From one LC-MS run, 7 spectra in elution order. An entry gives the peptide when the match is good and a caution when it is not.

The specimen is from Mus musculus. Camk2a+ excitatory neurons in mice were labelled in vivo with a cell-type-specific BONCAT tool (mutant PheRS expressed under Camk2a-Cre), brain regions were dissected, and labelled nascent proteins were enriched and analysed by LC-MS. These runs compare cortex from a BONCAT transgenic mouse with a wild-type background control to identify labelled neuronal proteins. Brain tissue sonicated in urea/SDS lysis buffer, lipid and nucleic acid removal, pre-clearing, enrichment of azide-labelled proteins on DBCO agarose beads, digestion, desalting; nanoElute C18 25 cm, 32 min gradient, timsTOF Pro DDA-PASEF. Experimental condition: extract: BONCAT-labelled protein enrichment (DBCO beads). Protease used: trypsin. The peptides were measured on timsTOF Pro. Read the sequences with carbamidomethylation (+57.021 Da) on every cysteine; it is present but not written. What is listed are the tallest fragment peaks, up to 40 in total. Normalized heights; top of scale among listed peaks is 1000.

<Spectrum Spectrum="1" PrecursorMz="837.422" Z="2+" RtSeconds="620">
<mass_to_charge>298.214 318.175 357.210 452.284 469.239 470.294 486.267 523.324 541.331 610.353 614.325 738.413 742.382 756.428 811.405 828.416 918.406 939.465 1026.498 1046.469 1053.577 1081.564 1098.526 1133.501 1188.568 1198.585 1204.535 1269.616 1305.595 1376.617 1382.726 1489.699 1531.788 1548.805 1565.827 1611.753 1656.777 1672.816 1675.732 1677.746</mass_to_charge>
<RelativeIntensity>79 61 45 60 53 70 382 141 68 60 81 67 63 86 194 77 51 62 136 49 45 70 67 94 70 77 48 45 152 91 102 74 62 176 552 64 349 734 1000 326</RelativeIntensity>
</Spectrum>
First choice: no peptide assigned

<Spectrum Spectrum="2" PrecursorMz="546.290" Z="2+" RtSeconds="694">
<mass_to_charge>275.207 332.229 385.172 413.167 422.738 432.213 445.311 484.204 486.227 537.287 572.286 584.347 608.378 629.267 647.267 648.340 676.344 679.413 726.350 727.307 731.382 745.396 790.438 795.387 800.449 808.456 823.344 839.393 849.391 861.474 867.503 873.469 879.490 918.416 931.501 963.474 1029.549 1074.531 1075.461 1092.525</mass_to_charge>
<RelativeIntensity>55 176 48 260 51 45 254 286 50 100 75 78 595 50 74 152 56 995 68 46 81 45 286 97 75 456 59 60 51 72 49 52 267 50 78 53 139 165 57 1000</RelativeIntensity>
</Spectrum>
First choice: (-18.01)-ETAEAYLGKK
Match confidence: 0.75
Assigned peaks:
  275.207 y2
  332.229 y3
  385.172 a4
  413.167 b4
  445.311 y4
  484.204 b5
  537.287 prec-H2O²⁺
  608.378 y5
  647.267 b6
  679.413 y6
  790.438 y7-H2O
  808.456 y7
  879.490 y8

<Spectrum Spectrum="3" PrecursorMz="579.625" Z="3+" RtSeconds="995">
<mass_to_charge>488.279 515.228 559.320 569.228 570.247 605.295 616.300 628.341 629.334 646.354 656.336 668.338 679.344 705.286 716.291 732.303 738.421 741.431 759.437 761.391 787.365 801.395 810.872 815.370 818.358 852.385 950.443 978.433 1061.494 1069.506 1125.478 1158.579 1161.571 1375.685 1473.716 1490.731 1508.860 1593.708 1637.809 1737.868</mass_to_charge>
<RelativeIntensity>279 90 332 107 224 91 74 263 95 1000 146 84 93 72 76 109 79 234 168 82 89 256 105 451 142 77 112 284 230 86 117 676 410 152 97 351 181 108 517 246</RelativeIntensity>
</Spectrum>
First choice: unknown

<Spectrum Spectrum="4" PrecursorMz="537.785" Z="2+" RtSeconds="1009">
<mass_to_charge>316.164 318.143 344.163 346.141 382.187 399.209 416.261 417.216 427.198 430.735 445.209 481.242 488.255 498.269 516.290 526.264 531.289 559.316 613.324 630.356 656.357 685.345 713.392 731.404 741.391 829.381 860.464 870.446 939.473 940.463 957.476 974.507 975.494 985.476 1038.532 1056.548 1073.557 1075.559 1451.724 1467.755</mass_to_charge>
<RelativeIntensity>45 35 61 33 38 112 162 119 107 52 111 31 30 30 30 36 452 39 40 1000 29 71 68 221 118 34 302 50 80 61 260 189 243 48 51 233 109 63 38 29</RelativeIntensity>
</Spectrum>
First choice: VN(-17.03)FTVDQIR
Match confidence: 0.75
Assigned peaks:
  316.164 a3
  344.163 b3
  346.141 internal-N(-17.03)FT
  416.261 y3
  417.216 a4
  427.198 b4-H2O
  430.735 y7-H2O²⁺
  445.209 b4
  488.255 y8²⁺
  526.264 b5-H2O
  531.289 y4
  613.324 y5-NH3
  630.356 y5
  713.392 y6-H2O
  731.404 y6
  860.464 y7-H2O
  957.476 y8-H2O
  975.494 y8

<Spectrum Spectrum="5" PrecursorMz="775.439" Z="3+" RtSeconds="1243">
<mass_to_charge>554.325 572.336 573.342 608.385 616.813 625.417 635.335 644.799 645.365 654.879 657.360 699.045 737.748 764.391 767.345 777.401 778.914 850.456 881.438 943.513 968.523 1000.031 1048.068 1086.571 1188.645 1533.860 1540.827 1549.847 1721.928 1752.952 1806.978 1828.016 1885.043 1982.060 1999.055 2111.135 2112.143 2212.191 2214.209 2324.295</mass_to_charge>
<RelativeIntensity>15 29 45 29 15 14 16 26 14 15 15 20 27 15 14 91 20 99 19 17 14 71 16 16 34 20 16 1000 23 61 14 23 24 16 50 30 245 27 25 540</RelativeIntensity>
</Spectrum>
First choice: LVINGKPIT(+27.99)IFQERDPTNIK
Match confidence: 0.35
Assigned peaks:
  554.325 y5-H2O
  572.336 y5
  608.385 b6-NH3
  850.456 y14²⁺
  1000.031 y17²⁺
  1048.068 y18-NH3²⁺
  1752.952 b15
  1828.016 y15
  1885.043 y16
  1982.060 y17-NH3
  1999.055 y17
  2112.143 y18
  2324.295 prec

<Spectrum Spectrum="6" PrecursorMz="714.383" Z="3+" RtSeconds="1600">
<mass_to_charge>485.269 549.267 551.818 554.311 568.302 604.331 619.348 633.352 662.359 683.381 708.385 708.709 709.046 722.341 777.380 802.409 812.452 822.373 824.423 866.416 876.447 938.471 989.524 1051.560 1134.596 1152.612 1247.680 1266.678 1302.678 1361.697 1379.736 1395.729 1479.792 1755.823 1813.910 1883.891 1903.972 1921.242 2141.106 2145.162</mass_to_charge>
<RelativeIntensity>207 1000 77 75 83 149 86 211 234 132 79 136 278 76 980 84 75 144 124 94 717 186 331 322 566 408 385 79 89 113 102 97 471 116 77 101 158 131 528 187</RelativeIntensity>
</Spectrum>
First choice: (+27.99)-VYSPHVLNLTLVDLP(+15.99)GMTK
Match confidence: 0.15
Other possibilities: (+27.99)-VYSPHVLNLTLVDLPGM(+15.99)TK - 0.15
The site of the modification is ambiguous.
Assigned peaks, taking the likeliest candidate:
  549.267 y5
  568.302 b10-NH3²⁺
  633.352 b11²⁺
  662.359 y6
  708.385 prec-H2O³⁺
  708.709 prec-NH3³⁺
  709.046 prec-NH3³⁺ M+1
  777.380 y7
  824.423 b7
  876.447 y8
  938.471 b8
  989.524 y9
  1051.560 b9
  1134.596 b10-H2O
  1152.612 b10
  1247.680 b11-H2O
  1479.792 b13

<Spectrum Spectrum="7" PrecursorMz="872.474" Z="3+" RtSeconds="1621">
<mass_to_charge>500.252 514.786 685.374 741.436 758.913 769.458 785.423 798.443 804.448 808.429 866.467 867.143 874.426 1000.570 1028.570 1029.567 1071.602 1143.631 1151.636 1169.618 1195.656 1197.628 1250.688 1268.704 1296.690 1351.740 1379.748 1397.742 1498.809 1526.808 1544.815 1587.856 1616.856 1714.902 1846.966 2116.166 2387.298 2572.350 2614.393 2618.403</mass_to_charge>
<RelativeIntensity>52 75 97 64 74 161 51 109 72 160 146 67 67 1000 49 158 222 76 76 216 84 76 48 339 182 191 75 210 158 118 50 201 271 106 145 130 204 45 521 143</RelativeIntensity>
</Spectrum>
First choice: VETGILRP(+15.99)GMVVT(+27.99)FAPVNITTEVK
Match confidence: 0.25
Other possibilities: VETGILRPGM(+15.99)VVT(+27.99)FAPVNITTEVK - 0.15
The site of the modification is ambiguous.
Assigned peaks, taking the likeliest candidate:
  500.252 internal-P(+15.99)GMVV
  769.458 b7
  804.448 y7
  808.429 b15²⁺
  866.467 prec-H2O³⁺
  1000.570 y9
  1071.602 y10
  1143.631 y21²⁺
  1151.636 b11-H2O
  1250.688 b12-H2O
  1268.704 b12
  1379.748 b13-H2O
  1397.742 b13
  1526.808 b14-H2O
  1544.815 b14
  1846.966 y17
  2116.166 y19
  2387.298 y22